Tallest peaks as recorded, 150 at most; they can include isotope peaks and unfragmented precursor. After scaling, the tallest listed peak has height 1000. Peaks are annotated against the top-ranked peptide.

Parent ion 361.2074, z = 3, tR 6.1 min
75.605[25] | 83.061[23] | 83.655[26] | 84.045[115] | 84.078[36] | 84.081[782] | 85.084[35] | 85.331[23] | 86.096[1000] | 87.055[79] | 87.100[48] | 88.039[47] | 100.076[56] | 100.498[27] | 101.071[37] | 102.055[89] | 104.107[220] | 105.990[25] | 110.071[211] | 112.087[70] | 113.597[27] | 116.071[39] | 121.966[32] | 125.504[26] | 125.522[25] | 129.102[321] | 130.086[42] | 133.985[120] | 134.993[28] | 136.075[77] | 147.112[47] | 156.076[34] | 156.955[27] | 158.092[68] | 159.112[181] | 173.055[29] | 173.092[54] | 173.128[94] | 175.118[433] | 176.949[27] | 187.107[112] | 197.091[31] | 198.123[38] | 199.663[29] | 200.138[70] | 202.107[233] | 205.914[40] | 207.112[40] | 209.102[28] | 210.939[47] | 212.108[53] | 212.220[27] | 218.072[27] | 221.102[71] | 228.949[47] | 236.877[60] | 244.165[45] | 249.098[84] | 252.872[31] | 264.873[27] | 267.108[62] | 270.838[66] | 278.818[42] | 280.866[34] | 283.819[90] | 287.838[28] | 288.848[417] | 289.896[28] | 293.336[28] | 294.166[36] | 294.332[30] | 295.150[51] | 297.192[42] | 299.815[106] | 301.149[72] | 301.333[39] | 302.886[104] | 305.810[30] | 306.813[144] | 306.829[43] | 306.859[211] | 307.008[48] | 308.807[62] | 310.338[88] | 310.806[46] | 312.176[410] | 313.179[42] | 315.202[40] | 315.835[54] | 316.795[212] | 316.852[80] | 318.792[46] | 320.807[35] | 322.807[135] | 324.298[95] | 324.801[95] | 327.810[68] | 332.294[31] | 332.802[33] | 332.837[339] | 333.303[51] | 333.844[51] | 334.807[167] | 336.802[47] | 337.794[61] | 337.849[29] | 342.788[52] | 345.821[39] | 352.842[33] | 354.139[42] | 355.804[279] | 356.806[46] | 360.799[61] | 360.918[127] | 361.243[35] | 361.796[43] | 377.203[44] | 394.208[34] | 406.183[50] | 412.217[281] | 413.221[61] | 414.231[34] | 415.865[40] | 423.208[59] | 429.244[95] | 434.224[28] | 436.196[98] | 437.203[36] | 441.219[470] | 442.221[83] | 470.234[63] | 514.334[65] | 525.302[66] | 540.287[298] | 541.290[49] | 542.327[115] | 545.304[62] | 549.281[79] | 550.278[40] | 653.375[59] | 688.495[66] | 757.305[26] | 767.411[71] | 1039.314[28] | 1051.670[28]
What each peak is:
ion	m/z
y1	175.118
y2	312.176
y3	441.219
y4	540.287
y5	653.375
y6	767.411
b3	315.202
b4	429.244
b5	542.327
y1-NH3	158.092
y2-H2O	294.166
y2-NH3	295.150
y3-H2O	423.208
y3-H2O^2	212.108
b2-H2O	198.123
b3-H2O	297.192
b4-NH3	412.217
b5-NH3	525.302
a5	514.334
SVN internal	301.149
SVNI internal	414.231
imm. E-H2O	84.045
imm. K-NH3	84.081
imm. L/I	86.096
imm. N	87.055
imm. E	102.055
imm. H	110.071
imm. R-NH3	112.087
imm. K-NH3 13C	85.084
imm. L/I 13C	87.100
y2 13C	313.179
b4-NH3 13C	413.221
y3 13C	442.221
y4 13C	541.290
Rank 1: KSVNIVEHR
Confidence in the match: 99%
PTMs: none; Protein: Transcription elongation factor, mitochondrial (Tefm, Q5SSK3); Position in protein: 98-106; Precursor neutral mass: 1080.600 Da

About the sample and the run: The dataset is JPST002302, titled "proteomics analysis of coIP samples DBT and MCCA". Organism(s): Mus musculus. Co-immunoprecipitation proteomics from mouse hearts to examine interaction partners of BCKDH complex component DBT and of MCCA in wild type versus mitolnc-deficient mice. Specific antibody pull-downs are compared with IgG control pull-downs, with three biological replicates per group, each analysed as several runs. The proteins had been digested by trypsin. The instrument in this experiment was Q Exactive; ions were fragmented by HCD.